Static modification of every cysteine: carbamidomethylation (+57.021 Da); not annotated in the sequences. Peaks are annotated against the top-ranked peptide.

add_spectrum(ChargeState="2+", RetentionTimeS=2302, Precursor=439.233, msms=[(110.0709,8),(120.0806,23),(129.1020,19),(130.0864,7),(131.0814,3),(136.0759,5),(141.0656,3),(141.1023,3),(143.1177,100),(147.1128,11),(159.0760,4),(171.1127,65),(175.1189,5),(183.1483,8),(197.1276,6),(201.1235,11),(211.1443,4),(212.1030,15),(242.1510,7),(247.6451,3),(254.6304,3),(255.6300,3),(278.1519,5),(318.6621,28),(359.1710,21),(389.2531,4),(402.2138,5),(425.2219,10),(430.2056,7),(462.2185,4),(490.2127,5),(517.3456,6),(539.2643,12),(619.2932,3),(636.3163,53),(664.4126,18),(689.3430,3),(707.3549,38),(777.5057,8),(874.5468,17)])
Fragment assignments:
* 147.1128 = y(1)
* 278.1519 = y(2)
* 425.2219 = y(3)
* 539.2643 = y(4)
* 636.3163 = y(5)
* 318.6621 = y(5)^2
* 707.3549 = y(6)
* 171.1127 = b(2)
* 242.1510 = b(3)
* 129.1020 = y(1)-H2O
* 130.0864 = y(1)-NH3
* 619.2932 = y(5)-NH3
* 402.2138 = y(7)-NH3^2
* 143.1177 = a(2)
* 212.1030 = internal PN
* 359.1710 = internal PNF
* 430.2056 = internal APNF
* 490.2127 = internal PNFM
* 120.0806 = imm. F
What it could be:
- GLAPNFMK	0.50
- GIAPNFMK	0.50
Neutral mass: 876.451 Da

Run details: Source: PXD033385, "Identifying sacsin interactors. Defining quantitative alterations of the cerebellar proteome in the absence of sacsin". Organisms in this study: Homo sapiens and Mus musculus. The sample: strain: C57BL/6; material: cerebellum; genotype: wild type; extract: whole tissue lysate (8 M urea); method: Orbitrap Exploris 480. The protease here was trypsin. Method used for fragmentation: HCD.